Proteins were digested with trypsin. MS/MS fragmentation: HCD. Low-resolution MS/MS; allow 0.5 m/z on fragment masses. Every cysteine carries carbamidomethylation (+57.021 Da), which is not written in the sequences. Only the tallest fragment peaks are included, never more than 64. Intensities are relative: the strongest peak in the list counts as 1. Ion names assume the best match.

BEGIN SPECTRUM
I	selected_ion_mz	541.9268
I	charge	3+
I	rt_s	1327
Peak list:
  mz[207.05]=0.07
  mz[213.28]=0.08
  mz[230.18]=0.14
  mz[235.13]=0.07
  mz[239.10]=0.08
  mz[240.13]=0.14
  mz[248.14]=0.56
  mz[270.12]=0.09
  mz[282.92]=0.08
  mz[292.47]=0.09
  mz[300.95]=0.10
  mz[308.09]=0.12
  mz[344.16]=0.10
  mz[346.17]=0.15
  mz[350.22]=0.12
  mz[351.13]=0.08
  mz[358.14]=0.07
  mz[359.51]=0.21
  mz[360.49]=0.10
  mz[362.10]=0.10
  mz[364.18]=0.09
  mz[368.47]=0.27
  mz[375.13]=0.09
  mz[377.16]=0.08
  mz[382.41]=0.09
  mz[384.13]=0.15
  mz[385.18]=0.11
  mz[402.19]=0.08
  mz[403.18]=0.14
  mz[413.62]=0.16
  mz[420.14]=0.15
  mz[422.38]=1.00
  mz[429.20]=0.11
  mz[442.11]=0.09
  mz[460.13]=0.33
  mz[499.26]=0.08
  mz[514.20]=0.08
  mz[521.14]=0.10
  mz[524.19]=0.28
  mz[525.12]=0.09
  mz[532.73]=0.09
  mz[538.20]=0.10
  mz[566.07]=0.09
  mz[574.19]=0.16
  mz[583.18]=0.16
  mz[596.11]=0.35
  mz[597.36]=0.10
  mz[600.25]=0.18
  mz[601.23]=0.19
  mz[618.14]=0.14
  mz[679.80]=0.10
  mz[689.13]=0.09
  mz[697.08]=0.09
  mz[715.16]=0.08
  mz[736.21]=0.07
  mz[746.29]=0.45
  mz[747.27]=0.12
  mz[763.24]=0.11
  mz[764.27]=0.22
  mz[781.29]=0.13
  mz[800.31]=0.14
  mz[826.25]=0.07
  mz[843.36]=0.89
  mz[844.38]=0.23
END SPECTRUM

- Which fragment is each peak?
  y2 +TK: 248.14
y4 +PD: 460.13
y5 +N: 574.19
y7 +GD: 746.29
y8 +P: 843.36
y8^2+: 422.38
b3 +QKY: 420.14
b5 +PT: 618.14
b6 +Y: 781.29
b10^2+: 583.18
y4-H2O: 442.11
y8-NH3: 826.25
b2-H2O: 239.10
b5-H2O: 600.25
b5-NH3: 601.23
b6-NH3: 764.27
y6 or b12^2+: 689.13
y7 iso1: 747.27
y8 iso1: 844.38

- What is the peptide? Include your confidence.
  - QKYPTYPGDNPDTK | very strong, 99%

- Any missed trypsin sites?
  Total missed: 1 (after K2).

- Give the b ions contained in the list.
  b3, b5, b6 and b10.

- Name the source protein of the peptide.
  Uncharacterized protein (zpbU, S5DQ55), residues 73 to 86.

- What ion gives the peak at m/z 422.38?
  m/z 422.38 represents y8^2+, namely the last 8 residues (PGDNPDTK), charge 2+.